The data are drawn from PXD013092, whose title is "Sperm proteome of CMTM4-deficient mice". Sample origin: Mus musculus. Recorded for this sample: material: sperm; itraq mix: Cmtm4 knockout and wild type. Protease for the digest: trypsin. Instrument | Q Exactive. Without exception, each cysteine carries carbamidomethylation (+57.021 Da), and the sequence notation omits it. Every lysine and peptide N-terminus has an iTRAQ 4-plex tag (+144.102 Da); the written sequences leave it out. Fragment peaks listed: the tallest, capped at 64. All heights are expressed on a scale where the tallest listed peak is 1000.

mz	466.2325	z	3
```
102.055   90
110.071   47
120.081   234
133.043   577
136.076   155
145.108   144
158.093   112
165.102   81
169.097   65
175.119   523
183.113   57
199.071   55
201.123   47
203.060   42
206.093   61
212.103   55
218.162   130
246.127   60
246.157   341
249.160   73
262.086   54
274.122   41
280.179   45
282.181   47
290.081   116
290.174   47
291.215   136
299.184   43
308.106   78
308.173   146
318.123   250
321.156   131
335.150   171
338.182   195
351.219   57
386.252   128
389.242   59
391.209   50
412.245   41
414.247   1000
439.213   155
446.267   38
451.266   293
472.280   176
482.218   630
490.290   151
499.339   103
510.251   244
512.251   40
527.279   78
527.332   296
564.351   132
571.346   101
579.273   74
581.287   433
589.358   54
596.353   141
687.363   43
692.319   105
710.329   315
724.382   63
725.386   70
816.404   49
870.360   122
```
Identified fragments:
175.119	y1
335.150	y2
482.218	y3
581.287	y4
710.329	y5
870.360	y6
246.157	b1
414.247	b3
527.332	b4
687.363	b5
816.404	b6
158.093	y1-17
318.123	y2-17
692.319	y5-18
218.162	a1
386.252	a3
499.339	a4
169.097	internal PA
246.127	internal LC-28
262.086	internal CE-28
274.122	internal LC
282.181	internal PAL
290.081	internal CE
308.106	internal FC
102.055	Imm-E
120.081	Imm-F
133.043	Imm-C(cam)
145.108	whole tag
Proposed peptide: TPALCEVFCR
How sure: 0.99
Modifications: only the fixed ones
Elemental formula: C57[13C]3H97N16[15N]O17S2
Explained intensity: 65%
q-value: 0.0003
Protein match: Glutathione hydrolase 1 proenzyme (Ggt1, Q60928)
Residues whose order the peaks leave open: P2-A3